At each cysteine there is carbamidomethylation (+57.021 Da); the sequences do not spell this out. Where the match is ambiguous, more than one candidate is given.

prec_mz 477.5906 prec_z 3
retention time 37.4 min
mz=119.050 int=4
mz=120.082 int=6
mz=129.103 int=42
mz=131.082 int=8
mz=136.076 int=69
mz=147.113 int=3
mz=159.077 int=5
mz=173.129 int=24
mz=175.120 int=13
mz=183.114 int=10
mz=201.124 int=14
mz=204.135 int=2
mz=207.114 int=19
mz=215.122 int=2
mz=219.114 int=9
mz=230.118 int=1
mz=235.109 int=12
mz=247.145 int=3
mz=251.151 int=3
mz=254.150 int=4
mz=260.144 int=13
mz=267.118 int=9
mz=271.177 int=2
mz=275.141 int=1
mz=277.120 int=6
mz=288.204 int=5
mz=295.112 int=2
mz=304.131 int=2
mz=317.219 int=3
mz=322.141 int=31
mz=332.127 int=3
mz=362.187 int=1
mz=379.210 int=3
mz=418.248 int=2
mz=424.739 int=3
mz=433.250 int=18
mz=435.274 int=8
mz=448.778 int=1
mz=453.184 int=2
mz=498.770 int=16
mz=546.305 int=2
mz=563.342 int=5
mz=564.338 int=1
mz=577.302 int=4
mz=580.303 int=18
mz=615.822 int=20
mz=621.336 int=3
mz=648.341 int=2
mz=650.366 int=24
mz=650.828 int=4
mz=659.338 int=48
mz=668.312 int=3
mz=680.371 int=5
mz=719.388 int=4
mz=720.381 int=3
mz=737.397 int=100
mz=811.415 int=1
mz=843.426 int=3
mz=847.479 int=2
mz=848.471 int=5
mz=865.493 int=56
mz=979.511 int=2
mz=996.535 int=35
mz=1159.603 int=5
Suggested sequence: ISAYMKSSQFLR (confidence 99%)
Chemical formula: C64H103N17O18S
Monoisotopic mass: 1429.7388 Da
Mass error: +7.8 ppm
Matched intensity: 84%
Protein: Glutathione S-transferase Mu 5 (GSTM5, P46439)
Organism: Homo sapiens
Precursor neutral mass: 1429.750 Da
Identified fragments: 175.120 is y1, 288.204 is y2, 435.274 is y3, 650.366 is y5, 737.397 is y6, 865.493 is y7, 433.250 is y7^2, 996.535 is y8, 498.770 is y8^2, 1159.603 is y9, 580.303 is y9^2, 615.822 is y10^2, 659.338 is y11^2, 201.124 is b2, 271.177 is y2-17, 418.248 is y3-17, 546.305 is y4-17, 719.388 is y6-18, 847.479 is y7-18, 848.471 is y7-17, 424.739 is y7-17^2, 979.511 is y8-17, 650.828 is y11-17^2, 183.114 is b2-18, 254.150 is b3-18, 173.129 is a2, 131.082 is SA-28 internal, 159.077 is SA internal, 207.114 is AY-28 internal, 235.109 is AY internal, 260.144 is MK internal, 267.118 is YM-28 internal, 295.112 is YM internal, 304.131 is SAY-18 internal, 322.141 is SAY internal, 453.184 is SAYM internal, 120.082 is immonium F, 136.076 is immonium Y

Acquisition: The sample was sourced from Homo sapiens. Digestion of the proteins employed trypsin. Fragmented by HCD.